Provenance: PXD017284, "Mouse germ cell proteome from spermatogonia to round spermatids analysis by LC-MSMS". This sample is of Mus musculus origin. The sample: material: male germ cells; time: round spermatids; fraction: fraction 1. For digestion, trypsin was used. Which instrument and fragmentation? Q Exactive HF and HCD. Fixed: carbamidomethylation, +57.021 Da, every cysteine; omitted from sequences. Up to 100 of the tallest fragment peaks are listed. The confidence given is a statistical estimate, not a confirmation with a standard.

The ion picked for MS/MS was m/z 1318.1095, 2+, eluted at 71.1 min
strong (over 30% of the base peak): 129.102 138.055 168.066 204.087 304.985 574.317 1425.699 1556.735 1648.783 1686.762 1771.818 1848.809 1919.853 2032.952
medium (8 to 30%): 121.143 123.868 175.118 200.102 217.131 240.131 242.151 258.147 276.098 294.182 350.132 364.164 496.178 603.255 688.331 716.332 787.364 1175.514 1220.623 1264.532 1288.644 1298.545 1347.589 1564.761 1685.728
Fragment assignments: 574.317 y5, 1288.644 y11, 1425.699 y12, 1556.735 y13, 1848.809 y15, 1919.853 y16, 2032.952 y17, 276.098 b3, 603.255 b6, 716.332 b7, 787.364 b8, 1347.589 b12, 129.102 y1-18, 258.147 y2-17
Peptide call: SGMAQQIAYEMHLEQQSEGELQK, probability 0.90
Elemental formula: C110H175N31O40S2
Monoisotopic mass: 2634.2054 Da
Precursor mass error: -0.4 ppm
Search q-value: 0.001
Neutral mass: 2634.204 Da
Order taken from the database: S1-M3, A4-Q6, Y9-E10, L13-E18, G19-K23